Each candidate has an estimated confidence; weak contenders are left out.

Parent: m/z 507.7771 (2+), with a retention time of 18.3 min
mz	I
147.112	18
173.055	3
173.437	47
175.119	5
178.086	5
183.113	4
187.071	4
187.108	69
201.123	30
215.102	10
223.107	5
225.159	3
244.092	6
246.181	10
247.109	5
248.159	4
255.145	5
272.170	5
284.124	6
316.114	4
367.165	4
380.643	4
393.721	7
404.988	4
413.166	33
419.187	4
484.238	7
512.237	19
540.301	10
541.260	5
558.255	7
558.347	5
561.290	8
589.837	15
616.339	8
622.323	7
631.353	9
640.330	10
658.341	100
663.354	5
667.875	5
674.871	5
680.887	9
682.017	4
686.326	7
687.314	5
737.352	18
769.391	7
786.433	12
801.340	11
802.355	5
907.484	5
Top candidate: DLKPGEEVK
P(correct): 0.99
Modifications: none | Monoisotopic mass: 1013.5393 Da | Share of listed intensity explained: 43% | Bonds covered: 6 of 8 | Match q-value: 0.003 | Organism: Clostridioides difficile | Neutral mass: 1013.540 Da | Order not shown by the fragments: D1-L2, G5-E6
Fragment ions:
y6+	658.341
int(PGEE)	413.166
a2+	201.123
int(PGEEV)	512.237
y1+	147.112
y7+	786.433
b6+	640.330
y2+	246.181
y5+	561.290
y7++	393.721
b6-H2O+	622.323
int(PGE)	284.124
int(GEE)	316.114

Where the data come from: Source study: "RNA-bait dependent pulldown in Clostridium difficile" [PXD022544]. Organism: Clostridioides difficile 630. Experimental condition: strain: 630; material: cell lysate; extract: RNA-bait pull-down eluate (streptavidin beads). The peptides result from digestion with trypsin. The instrument in this experiment was Orbitrap Fusion; ions were fragmented by HCD.